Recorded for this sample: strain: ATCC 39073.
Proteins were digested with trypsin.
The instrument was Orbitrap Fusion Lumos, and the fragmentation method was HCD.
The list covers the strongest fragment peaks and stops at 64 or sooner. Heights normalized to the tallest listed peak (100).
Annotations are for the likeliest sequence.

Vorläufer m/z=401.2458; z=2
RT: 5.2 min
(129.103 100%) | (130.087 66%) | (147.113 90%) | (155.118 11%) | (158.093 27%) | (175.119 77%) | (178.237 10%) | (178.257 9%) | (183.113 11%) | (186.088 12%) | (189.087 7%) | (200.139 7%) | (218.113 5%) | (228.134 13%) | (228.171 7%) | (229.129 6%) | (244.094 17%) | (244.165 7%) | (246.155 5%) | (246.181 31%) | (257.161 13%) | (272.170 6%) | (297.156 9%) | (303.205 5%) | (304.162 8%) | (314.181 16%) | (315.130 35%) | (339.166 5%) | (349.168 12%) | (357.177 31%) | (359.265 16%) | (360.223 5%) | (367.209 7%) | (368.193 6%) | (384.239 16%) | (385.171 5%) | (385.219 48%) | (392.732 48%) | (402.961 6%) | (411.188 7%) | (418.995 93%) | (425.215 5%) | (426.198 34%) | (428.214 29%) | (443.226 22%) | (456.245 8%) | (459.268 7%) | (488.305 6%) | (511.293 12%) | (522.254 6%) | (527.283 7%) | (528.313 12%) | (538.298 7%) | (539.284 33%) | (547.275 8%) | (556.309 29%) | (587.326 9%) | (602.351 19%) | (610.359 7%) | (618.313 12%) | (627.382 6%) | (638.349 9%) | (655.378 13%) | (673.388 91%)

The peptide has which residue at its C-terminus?
Lysine, written K.

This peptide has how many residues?
7 residues long.

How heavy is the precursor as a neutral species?
Neutral mass = 2 × (m/z − 1.00728) = 800.477 Da.

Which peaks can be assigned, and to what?
y1+ = 147.113; y2+ = 246.181; y3+ = 359.265; y4+ = 488.305; y5+ = 602.351; y6+ = 673.388; b2+ = 200.139; b3+ = 314.181; b4+ = 443.226; b5+ = 556.309; b6+ = 655.378; y1-H2O+ = 129.103; y1-NH3+ = 130.087; y2-H2O+ = 228.171; b2-NH3+ = 183.113; b3-NH3+ = 297.156; b4-H2O+ = 425.215; b4-NH3+ = 426.198; b5-H2O+ = 538.298; b5-NH3+ = 539.284; b6-NH3+ = 638.349; a5+ = 528.313; a6+ = 627.382; p-NH3++ = 392.732; AN-CO internal = 158.093; AN internal = 186.088; NE internal = 244.094; ANE internal = 315.130; NEL-H2O internal = 339.166; NEL internal = 357.177; ANEL internal = 428.214; NELV internal = 456.245

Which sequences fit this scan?
KANELVK
Confidence: firm, 99%

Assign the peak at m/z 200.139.
m/z 200.139 is labelled b2+, which refers to the first 2 residues (KA), charge 1+.

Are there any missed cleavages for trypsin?
Missed cleavages: 1; C-terminal to K1.

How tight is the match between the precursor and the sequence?
The m/z should be 401.2451 in theory, so the error is +1.8 ppm.